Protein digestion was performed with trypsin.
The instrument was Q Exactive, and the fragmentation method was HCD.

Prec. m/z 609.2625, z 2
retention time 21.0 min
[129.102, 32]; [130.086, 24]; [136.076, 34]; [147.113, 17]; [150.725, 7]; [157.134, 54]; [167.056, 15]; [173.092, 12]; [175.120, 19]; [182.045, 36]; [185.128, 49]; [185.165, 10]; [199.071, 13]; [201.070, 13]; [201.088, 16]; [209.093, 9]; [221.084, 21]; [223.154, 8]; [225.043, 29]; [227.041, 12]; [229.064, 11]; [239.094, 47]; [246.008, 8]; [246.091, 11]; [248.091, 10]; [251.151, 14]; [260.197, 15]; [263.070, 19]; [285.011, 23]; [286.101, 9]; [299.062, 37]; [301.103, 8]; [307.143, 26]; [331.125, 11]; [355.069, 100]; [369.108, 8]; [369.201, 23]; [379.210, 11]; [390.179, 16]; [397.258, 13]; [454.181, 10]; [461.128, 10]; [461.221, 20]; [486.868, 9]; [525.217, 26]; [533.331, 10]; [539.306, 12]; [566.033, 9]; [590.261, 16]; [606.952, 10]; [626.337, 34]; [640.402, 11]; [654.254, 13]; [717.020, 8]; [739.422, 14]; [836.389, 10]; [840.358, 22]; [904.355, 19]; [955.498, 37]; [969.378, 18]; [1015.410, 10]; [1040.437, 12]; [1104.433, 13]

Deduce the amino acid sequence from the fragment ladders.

At charge 2+, a precursor m/z of 609.2625 gives a neutral mass of 1216.510 Da.

Beginning at water plus a proton (19.018), read the y ions from the C-terminus:
y1 147.113: +128.095 = K
y2 307.143: +160.030 = C(+57.02)
y3 454.181: +147.038 = M(+15.99)
y4 525.217: +71.036 = A
y5 654.254: +129.037 = E
y7 904.355: +250.101 = a gap, perhaps S + Y
y9 1104.433: +200.078 = a gap, perhaps A + E
Whole peptide (MH+) minus the last y ion: 113.08 = L/I

Result: L<200.078><250.101>EAM[+15.9949]C[+57.0215]K, incomplete where a mass is shown. L stands for leucine or isoleucine, which have the same mass.

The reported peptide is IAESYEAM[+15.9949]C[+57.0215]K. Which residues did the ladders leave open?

200.078 = AE (calculated 200.080)
250.101 = SY (calculated 250.095)
Its calculated mass is 1216.510 Da, and the precursor gives 1216.510.

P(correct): 99%
Matched peaks: 147.113 [y(1)+], 307.143 [y(2)+], 454.181 [y(3)+], 525.217 [y(4)+], 654.254 [y(5)+], 904.355 [y(7)+], 1104.433 [y(9)+], 185.128 [b(2)+], 129.102 [y(1)-H2O+], 130.086 [y(1)-NH3+], 390.179 [y(3)-CH4SO+], 461.221 [y(4)-CH4SO+], 590.261 [y(5)-CH4SO+], 840.358 [y(7)-CH4SO+], 1040.437 [y(9)-CH4SO+], 157.134 [a(2)+], 136.076 [imm. Y]